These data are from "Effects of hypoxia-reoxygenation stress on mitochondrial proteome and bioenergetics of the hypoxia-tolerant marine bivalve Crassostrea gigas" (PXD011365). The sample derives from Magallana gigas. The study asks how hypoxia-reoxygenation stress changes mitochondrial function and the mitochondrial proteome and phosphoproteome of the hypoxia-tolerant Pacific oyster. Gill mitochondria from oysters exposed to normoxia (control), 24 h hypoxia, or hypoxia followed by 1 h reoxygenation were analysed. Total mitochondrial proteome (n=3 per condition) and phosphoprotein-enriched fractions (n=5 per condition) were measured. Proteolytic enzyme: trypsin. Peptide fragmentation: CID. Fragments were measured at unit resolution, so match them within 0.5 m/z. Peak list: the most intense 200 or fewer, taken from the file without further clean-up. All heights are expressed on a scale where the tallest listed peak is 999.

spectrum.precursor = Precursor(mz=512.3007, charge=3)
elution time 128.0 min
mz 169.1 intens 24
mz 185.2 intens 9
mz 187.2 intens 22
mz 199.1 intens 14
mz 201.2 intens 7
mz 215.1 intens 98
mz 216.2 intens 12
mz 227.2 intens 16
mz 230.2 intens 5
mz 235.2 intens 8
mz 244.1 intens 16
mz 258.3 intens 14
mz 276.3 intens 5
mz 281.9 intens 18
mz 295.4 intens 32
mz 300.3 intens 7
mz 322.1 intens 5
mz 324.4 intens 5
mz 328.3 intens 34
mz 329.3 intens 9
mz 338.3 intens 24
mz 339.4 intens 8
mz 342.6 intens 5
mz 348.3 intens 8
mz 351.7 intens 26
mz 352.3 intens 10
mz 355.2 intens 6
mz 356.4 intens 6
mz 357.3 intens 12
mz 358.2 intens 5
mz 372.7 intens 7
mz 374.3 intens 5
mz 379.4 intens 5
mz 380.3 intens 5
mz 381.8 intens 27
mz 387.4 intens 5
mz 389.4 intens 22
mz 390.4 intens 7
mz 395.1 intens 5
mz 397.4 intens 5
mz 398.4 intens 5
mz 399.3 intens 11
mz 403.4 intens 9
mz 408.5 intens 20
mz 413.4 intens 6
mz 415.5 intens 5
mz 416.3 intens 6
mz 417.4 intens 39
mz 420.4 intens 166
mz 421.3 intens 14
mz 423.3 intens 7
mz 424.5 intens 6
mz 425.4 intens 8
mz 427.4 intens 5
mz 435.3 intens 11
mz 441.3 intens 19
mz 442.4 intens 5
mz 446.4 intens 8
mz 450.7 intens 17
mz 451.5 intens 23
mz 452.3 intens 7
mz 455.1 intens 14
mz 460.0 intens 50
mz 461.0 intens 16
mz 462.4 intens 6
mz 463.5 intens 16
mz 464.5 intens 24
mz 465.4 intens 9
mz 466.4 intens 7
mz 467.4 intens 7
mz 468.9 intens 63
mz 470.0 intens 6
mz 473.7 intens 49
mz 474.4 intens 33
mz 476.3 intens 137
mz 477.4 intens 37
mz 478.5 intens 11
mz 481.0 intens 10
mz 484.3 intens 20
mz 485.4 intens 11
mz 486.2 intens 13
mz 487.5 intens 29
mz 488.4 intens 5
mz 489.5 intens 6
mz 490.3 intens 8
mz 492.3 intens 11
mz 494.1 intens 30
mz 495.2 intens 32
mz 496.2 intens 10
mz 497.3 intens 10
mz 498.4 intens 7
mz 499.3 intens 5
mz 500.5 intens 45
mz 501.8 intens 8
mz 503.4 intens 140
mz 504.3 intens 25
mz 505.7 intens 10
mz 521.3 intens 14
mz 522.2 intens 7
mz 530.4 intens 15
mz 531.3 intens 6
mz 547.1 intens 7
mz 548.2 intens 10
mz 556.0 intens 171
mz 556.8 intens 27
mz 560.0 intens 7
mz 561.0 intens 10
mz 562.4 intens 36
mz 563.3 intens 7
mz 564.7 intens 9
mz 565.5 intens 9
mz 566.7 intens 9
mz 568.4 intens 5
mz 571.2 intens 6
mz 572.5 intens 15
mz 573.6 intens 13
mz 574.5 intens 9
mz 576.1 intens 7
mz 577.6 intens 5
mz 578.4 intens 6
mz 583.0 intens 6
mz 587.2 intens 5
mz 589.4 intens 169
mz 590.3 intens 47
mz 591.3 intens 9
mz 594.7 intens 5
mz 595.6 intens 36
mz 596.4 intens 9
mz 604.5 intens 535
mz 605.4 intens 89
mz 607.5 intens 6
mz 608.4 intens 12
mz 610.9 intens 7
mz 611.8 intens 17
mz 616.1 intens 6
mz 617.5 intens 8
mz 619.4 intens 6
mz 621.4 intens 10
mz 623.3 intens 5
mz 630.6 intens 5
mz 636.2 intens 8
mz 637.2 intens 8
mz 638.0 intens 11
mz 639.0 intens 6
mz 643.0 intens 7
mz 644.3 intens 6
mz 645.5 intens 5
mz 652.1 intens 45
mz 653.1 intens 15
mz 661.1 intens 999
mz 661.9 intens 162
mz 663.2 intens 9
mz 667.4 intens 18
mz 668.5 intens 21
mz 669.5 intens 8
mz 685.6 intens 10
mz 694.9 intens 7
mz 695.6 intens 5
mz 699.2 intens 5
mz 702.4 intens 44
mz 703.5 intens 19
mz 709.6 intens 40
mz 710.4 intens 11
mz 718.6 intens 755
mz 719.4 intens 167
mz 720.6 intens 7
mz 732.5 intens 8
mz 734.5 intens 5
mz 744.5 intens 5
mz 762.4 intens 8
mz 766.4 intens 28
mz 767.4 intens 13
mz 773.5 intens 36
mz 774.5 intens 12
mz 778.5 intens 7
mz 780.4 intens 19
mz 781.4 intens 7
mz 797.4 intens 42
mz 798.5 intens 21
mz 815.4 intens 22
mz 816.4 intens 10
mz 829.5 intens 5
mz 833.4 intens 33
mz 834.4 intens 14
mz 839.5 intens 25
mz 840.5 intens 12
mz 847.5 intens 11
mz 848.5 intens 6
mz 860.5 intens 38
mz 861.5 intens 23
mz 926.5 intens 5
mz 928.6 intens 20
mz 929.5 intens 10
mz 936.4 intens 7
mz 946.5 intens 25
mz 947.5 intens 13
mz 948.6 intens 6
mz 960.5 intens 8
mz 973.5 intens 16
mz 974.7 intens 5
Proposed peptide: VDLPHLSAILSLEK (prob. 0.99)
Mods: none | Formula: C70H119N17O21 | Intensity explained: 57% | Bond coverage: 11 of 13 | Protein match: CNNM transmembrane domain-containing protein (A0A8W8IMY0) | Measured neutral mass: 1533.880 Da | Order taken from the database: L12-K14
Peak annotations: y3 = 389.4; y4 = 476.3; y5 = 589.4; y6 = 702.4; y6(2+) = 351.7; y7 = 773.5; y8 = 860.5; y9(2+) = 487.5; y10(2+) = 556.0; y11(2+) = 604.5; y12(2+) = 661.1; y13(2+) = 718.6; b2 = 215.1; b3 = 328.3; b5 = 562.4; b7(2+) = 381.8; b8 = 833.4; b8(2+) = 417.4; b9 = 946.5; b8-H2O = 815.4; b9-H2O = 928.6; a2 = 187.2; y3 M+1 = 390.4; y4 M+1 = 477.4; b5 M+1 = 563.3; y5 M+1 = 590.3; y6 M+1 = 703.5; y7 M+1 = 774.5; b8-H2O M+1 = 816.4; b8 M+1 = 834.4; y8 M+1 = 861.5; b9-H2O M+1 = 929.5; b9 M+1 = 947.5